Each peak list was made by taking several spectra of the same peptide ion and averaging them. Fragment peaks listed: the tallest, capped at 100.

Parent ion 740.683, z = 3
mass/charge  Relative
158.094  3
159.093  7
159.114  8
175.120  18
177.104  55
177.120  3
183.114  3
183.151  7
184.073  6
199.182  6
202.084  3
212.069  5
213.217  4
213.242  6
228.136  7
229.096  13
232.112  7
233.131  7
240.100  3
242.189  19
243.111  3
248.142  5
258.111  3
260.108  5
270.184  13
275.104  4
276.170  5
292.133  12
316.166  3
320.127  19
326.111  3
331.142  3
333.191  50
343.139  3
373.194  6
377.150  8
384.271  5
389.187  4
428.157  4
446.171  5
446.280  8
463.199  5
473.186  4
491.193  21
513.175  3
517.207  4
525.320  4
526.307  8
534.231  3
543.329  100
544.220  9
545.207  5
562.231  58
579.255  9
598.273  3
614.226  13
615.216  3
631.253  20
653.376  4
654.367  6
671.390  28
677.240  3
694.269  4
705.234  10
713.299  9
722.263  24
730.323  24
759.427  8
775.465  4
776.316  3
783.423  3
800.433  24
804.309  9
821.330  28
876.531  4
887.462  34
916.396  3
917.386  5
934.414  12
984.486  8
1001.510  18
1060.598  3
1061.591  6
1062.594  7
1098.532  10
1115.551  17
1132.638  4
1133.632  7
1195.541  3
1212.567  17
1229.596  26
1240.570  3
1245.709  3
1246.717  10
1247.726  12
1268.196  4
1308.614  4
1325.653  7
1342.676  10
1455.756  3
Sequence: FDGNAC[Carboxymethyl]VLLNNNSEQPIGTR [0.99]
Elemental formula: C92H146N28O34S
Calculated mass: 2219.0277 Da
Protein: Large ribosomal subunit protein uL14 (rplN, P0ADY3)
Taxon: Escherichia coli
Residues whose order the peaks leave open: F1-G3, N4-V7
Peak annotations: y5 at 543.33, y3 at 333.19, y8 at 887.46, y6 at 671.39, y11 at 1229.60, y7 at 800.43, b3 at 320.13, y9 at 1001.51, y1 at 175.12, y10 at 1115.55, y11-NH3 at 1212.57, internal NN at 229.10, a3 at 292.13, y12 at 1342.68, y10-NH3 at 1098.53, y4 at 446.28, y5-NH3 at 526.31, y9-NH3 at 984.49, internal LN at 228.14, y12-NH3 at 1325.65, y6-NH3 at 654.37, internal NS-H2O at 184.07, y2 at 276.17, internal NAC[Carboxymethyl]V at 446.17, y6-H2O at 653.38, y5-H2O at 525.32, internal NNN at 343.14, internal NS at 202.08, internal EQ at 258.11, y13 at 1455.76, y1-NH3 at 158.09, internal EQ-H2O at 240.10, internal GNA at 243.11, y3-NH3 at 316.17

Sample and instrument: Source species: Escherichia coli. MS/MS fragmentation: HCD.